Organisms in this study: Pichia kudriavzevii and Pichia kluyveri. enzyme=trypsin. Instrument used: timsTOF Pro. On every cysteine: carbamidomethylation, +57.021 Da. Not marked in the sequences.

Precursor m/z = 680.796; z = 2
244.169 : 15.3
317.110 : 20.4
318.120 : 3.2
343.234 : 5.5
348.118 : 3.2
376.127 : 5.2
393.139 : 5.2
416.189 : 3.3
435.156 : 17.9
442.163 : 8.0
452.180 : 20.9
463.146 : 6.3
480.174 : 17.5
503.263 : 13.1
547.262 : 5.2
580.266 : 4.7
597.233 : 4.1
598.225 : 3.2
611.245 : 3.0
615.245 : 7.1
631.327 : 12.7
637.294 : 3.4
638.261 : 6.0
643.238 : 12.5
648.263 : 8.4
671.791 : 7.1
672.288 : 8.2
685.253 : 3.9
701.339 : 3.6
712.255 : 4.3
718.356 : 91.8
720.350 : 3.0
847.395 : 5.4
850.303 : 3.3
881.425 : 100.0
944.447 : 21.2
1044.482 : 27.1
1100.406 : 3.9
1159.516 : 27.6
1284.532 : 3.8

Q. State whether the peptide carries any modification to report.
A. None to report.

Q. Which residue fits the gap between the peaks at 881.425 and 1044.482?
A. With a residue mass of 163.063, tyrosine (Y) matches the gap of 163.057.

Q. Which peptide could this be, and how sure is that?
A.
* SNDYYSQCVPK (prob. 99%)

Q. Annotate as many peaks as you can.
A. y7 881.425; y6 718.356; y9 1159.516; y8 1044.482; a4 452.180; b3 317.110; b4 480.174; y2 244.169; y4 503.263; y5 631.327; b5 643.238; precursor-NH3^2+ 672.288; int(DYY) 442.163; a5 615.245; precursor-H2O^2+ 671.791; b4-NH3 463.146; y3 343.234; int(SQC) 376.127; int(NDY) 393.139; y9^2+ 580.266; b6-H2O 712.255; b9-NH3 1100.406; y6-NH3 701.339

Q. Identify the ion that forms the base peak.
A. The ion at m/z 881.425 is y7, corresponding to the last 7 residues (YSQCVPK), charge 1+.

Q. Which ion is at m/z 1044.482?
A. Identity of m/z 1044.482: y8 - the last 8 residues (YYSQCVPK), charge 1+.

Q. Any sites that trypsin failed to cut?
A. It has none.